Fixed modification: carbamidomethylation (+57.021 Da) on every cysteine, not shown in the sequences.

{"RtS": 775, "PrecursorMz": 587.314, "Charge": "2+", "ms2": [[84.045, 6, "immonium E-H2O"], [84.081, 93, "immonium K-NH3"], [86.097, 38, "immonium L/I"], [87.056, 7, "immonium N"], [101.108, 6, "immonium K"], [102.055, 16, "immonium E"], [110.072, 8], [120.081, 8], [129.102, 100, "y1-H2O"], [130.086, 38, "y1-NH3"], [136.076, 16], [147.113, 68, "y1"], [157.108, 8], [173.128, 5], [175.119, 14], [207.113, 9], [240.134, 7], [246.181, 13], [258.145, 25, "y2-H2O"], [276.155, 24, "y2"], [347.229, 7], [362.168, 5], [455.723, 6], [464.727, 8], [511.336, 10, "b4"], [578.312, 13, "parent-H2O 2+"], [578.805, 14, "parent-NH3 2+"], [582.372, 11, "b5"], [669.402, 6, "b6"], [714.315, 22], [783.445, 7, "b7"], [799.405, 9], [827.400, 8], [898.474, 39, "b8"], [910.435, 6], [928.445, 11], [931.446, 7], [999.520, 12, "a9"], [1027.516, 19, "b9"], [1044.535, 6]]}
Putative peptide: RQLIASNDEK
Confidence: 99%
Elemental formula: C48H84N16O18; Monoisotopic mass: 1172.6149 Da; Intensity explained: 75%; Bond coverage: 6 of 9; Neutral mass: 1172.613 Da; Order not shown by the fragments: R1-I4

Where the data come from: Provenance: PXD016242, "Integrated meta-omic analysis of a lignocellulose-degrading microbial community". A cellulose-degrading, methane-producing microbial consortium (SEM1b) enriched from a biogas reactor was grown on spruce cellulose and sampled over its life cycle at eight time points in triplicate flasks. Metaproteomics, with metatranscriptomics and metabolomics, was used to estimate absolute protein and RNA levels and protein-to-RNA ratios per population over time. Recorded for this sample: organism: SEM1b microbial consortium (Ruminiclostridium thermocellum, Coprothermobacter proteolyticus, Methanothermobacter thermautotrophicus and others); material: cells from culture; medium: spruce cellulose medium; time: 23 h. Digestion: trypsin. Acquisition: HCD on Q Exactive.